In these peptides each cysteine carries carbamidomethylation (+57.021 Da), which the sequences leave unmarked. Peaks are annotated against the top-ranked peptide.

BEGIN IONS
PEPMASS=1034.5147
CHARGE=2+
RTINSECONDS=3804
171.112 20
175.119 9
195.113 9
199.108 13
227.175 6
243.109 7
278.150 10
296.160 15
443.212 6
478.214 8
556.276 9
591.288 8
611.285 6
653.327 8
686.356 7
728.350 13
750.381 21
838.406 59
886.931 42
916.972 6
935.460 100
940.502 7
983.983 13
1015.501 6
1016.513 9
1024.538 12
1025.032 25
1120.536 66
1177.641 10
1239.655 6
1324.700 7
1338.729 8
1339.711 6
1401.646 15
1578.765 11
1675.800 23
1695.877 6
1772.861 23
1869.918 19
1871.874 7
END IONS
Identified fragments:
y1 +R 175.119
y6 686.356
y10 1120.536
y14 1578.765
y15 +P 1675.800
y15^2 838.406
y16 +P 1772.861
y16^2 886.931
y17 +P 1869.918
y17^2 935.460
y18^2 +P 983.983
b2 +TP 199.108
b3 +P 296.160
b3-18 278.150
a2 171.112
PP internal 195.113
PPVFD internal 556.276
PPPVFD internal 653.327
Best hit: TPPPPPVFDPSSYPTGQQR (confidence 0.90)
Formula: C94H138N24O29 | Calculated mass: 2067.0062 Da | Precursor error: +4.2 ppm | Matched intensity: 69% | Cleavages seen: 8 of 18 | Observed mass: 2067.015 Da

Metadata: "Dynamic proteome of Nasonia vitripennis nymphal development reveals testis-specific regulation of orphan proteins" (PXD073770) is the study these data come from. Biological source: Nasonia vitripennis. The protein sample was treated with trypsin for digestion. The experiment used Q Exactive HF as its mass spectrometer.